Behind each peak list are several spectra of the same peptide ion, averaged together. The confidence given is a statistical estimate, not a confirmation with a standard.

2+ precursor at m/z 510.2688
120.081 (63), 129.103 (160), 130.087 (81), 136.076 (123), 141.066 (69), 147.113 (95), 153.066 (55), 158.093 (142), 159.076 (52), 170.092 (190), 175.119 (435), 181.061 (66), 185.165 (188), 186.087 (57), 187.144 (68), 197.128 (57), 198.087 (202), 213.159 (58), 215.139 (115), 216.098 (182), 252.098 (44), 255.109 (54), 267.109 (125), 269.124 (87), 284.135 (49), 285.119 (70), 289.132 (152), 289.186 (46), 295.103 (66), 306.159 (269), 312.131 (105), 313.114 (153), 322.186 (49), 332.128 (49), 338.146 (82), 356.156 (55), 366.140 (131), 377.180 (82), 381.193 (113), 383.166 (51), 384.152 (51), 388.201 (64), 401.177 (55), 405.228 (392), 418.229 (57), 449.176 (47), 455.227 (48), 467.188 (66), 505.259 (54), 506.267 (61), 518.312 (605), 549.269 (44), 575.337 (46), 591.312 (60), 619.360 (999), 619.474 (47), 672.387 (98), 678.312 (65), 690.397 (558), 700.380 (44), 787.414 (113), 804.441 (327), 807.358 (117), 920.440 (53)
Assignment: GGTNATLVMR
Reliability: 99%
PTMs: none | Elemental formula: C41H74N14O14S | Theoretical neutral mass: 1018.5230 Da | Share of listed intensity explained: 67% | Source protein: 3-oxoacyl-[acyl-carrier-protein] synthase 1 (fabB, P0A953) | Organism: Escherichia coli | Order not shown by the fragments: G1-T3
Fragment ions:
120.081 63 ?
129.103 160 ?
130.087 81 ?
136.076 123 ?
141.066 69 GT-H2O internal
147.113 95 ?
153.066 55 ?
158.093 142 y1-NH3
159.076 52 GT internal
170.092 190 ?
175.119 435 y1
181.061 66 ?
185.165 188 LV-CO internal
186.087 57 NA internal
187.144 68 TL-CO internal
197.128 57 TL-H2O internal
198.087 202 b3-H2O
213.159 58 LV internal
215.139 115 TL internal
216.098 182 b3
252.098 44 ?
255.109 54 ?
267.109 125 ?
269.124 87 ?
284.135 49 ?
285.119 70 ?
289.132 152 y2-NH3
289.186 46 ?
295.103 66 ?
306.159 269 y2
312.131 105 b4-H2O
313.114 153 b4-NH3
322.186 49 ?
332.128 49 ?
338.146 82 ?
356.156 55 ?
366.140 131 ?
377.180 82 ?
381.193 113 ?
383.166 51 b5-H2O
384.152 51 b5-NH3
388.201 64 y3-NH3
401.177 55 b5
405.228 392 y3
418.229 57 ?
449.176 47 ?
455.227 48 ?
467.188 66 ?
505.259 54 ?
506.267 61 ?
518.312 605 y4
549.269 44 ?
575.337 46 ?
591.312 60 ?
619.360 999 y5
619.474 47 ?
672.387 98 y6-H2O
678.312 65 ?
690.397 558 y6
700.380 44 ?
787.414 113 y7-NH3
804.441 327 y7
807.358 117 ?
920.440 53 ?

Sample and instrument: Taxonomy: Escherichia coli. The fragments were produced by HCD.